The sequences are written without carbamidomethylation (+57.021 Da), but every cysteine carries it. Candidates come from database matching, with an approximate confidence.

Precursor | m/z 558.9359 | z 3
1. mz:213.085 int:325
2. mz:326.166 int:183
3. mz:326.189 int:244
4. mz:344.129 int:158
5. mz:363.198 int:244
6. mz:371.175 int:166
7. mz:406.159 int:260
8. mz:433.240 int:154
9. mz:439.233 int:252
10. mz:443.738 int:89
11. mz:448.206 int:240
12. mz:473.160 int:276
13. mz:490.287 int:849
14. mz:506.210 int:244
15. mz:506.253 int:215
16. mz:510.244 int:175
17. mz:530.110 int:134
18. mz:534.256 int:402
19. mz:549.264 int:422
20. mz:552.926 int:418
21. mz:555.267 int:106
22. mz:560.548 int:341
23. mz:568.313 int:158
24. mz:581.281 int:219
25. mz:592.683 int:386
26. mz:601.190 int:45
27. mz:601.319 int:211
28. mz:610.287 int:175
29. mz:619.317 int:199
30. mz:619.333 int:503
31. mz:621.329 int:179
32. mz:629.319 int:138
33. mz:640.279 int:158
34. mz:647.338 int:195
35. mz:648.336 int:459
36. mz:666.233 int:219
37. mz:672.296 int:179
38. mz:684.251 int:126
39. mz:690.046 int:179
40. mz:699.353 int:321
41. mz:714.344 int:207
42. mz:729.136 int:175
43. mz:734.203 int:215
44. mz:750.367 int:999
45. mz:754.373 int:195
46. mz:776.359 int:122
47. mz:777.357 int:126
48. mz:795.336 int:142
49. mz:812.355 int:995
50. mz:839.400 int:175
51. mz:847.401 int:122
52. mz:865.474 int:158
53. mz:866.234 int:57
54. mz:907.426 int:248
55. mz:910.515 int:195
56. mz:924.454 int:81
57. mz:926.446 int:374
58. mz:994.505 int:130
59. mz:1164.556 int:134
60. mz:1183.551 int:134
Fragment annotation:
  490.29 y(4)
  619.33 y(5)
  750.37 y(6)
  812.36 b(6)
  601.32 y(5)-H2O
  907.43 b(7)-H2O
  552.93 precursor-H2O+++
  406.16 FEE internal
  439.23 YKF internal
  534.26 KFEE internal
First choice: DYKFEELMEITEK
Est. probability: 90%
Chemical formula: C75H115N15O26S
Calculated monoisotopic mass: 1673.7858 Da
Precursor error: +0.0 ppm
Intensity explained: 34%
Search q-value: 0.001
Protein's organism: Flavobacterium johnsoniae
Neutral mass: 1673.786 Da

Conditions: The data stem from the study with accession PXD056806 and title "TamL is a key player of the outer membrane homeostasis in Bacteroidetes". Sample origin: Flavobacterium johnsoniae. Experimental condition: medium: CYE medium. Proteolytic enzyme: trypsin. Instrument | timsTOF Pro.